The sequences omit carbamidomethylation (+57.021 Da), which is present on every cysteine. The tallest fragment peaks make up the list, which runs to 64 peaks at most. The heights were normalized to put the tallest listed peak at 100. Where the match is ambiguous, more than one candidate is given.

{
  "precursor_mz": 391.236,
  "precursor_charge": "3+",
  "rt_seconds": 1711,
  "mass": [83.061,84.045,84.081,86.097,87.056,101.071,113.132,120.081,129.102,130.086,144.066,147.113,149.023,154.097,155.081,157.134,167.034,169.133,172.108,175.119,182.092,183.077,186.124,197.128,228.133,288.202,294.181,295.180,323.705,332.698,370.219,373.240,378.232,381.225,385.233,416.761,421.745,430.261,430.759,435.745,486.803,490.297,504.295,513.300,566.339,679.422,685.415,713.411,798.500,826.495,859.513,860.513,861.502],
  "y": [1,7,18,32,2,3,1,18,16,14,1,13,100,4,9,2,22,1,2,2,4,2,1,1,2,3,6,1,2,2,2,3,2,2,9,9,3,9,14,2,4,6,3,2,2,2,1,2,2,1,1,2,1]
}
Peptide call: QALNVRPVFK
Est. probability: 99%
PTMs: none | Elemental formula: C54H90N16O13 | Calculated monoisotopic mass: 1170.6873 Da | Share of listed intensity explained: 53% | Bond coverage: 7 of 9 | Protein match: Carbamoyl phosphate synthase large chain (carB, Q9A4D6) | Protein positions: 520-529 | Residues the ladder does not order: Q1-A2, R6-P7
Explained peaks: 84.05: immonium Q-17; 84.08: immonium K-17; 86.10: immonium L/I; 87.06: immonium N; 101.07: a1; 120.08: immonium F; 129.10: y1-18; 130.09: y1-17; 147.11: y1; 172.11: a2; 182.09: b2-18; 183.08: b2-17; 197.13: y3^2+; 228.13: int LN; 294.18: y2; 323.71: y5^2+; 332.70: b6-18^2+; 370.22: int NVR; 373.24: y6^2+; 381.23: b7-18^2+; 385.23: prec-18^3+; 421.75: y7-17^2+; 430.26: y7^2+; 430.76: b8-18^2+; 486.80: y8^2+; 504.30: b9-18^2+; 513.30: b9^2+; 859.51: y7; 860.51: b8-18; 861.50: b8-17

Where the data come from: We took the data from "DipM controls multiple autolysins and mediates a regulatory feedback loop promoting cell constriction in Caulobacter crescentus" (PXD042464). The material is from Caulobacter vibrioides. Sample conditions: strain: NA1000 derivative; material: cells; extract: anti-FLAG co-immunoprecipitation after formaldehyde crosslinking. The proteins underwent trypsin digestion. Measured on Q Exactive Plus (HCD).